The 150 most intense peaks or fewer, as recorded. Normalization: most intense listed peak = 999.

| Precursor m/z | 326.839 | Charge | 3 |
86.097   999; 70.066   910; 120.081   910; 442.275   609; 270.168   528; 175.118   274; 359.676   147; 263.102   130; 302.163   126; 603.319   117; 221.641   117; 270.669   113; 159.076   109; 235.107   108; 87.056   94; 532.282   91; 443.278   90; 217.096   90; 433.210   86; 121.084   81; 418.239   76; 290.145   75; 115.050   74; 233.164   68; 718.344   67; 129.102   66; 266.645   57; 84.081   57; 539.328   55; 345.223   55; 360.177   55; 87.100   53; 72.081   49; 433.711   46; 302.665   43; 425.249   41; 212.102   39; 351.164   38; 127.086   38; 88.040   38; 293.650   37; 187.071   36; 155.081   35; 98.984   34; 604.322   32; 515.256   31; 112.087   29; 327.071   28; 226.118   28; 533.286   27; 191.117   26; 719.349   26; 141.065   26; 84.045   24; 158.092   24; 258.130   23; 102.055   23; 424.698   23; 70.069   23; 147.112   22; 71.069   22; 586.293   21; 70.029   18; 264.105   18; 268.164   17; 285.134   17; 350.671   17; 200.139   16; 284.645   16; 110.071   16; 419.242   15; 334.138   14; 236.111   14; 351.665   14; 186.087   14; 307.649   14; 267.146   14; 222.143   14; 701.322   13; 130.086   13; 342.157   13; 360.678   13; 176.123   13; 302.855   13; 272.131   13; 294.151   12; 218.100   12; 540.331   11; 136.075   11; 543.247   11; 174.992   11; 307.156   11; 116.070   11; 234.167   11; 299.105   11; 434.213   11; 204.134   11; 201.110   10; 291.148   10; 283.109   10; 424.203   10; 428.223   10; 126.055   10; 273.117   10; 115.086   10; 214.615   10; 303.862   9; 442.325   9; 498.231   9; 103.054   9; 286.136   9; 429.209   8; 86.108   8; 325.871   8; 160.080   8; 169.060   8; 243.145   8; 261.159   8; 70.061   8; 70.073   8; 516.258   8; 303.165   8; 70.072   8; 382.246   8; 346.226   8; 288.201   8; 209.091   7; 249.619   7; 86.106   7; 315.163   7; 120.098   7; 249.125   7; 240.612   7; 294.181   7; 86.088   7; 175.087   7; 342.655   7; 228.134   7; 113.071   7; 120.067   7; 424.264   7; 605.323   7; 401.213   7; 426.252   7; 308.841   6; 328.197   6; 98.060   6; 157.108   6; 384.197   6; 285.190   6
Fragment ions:
  84.081 imm. K-17
  86.097 imm. L/I
  87.056 imm. N
  88.040 imm. D
  112.087 imm. R-17
  120.081 imm. F
  121.084 imm. F+i
  157.108 y1-18
  158.092 y1-17
  159.076 internal DA-28
  160.080 internal DA-28+i
  175.118 y1
  176.123 y1+i
  186.087 internal AN
  187.071 internal DA
  201.110 y3-17^2
  233.164 a2
  234.167 a2+i
  235.107 internal FD-28
  236.111 internal FD-28+i
  243.145 b2-18
  258.130 y4-17^2
  261.159 b2
  263.102 internal FD
  264.105 internal FD+i
  266.645 y4^2
  267.146 y4^2+i
  273.117 y2-17
  290.145 y2
  291.148 y2+i
  293.650 y5-17^2
  294.151 y5-17^2+i
  302.163 y5^2
  302.665 y5^2+i
  303.165 y5^2+2i
  334.138 internal FDA
  350.671 y6-18^2
  351.164 y6-17^2
  351.665 y6-17^2+i
  359.676 y6^2
  360.177 y6^2+i
  360.678 y6^2+2i
  401.213 y3-17
  418.239 y3
  419.242 y3+i
  424.203 y7-18^2
  424.698 y7-17^2
  429.209 b4-18
  433.210 y7^2
  433.711 y7^2+i
  434.213 y7^2+2i
  515.256 y4-17
  516.258 y4-17+i
  532.282 y4
  533.286 y4+i
  586.293 y5-17
  603.319 y5
  604.322 y5+i
  605.323 y5+2i
  701.322 y6-17
  718.344 y6
  719.349 y6+i
Possible peptides:
1. LFDANKDR (99%)
PTMs: none; Share of listed intensity explained: 54%; Cleavages seen: 7 of 7; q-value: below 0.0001; Residues whose order the peaks leave open: none

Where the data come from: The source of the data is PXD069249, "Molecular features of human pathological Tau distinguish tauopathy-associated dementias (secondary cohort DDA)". Species of origin: Homo sapiens. Experimental condition: material: brain tissue, Brodmann area 39; extract: sarkosyl-insoluble fraction; clinical group: progressive supranuclear palsy. Digestion of the proteins employed trypsin. Acquisition: HCD on Q Exactive HF.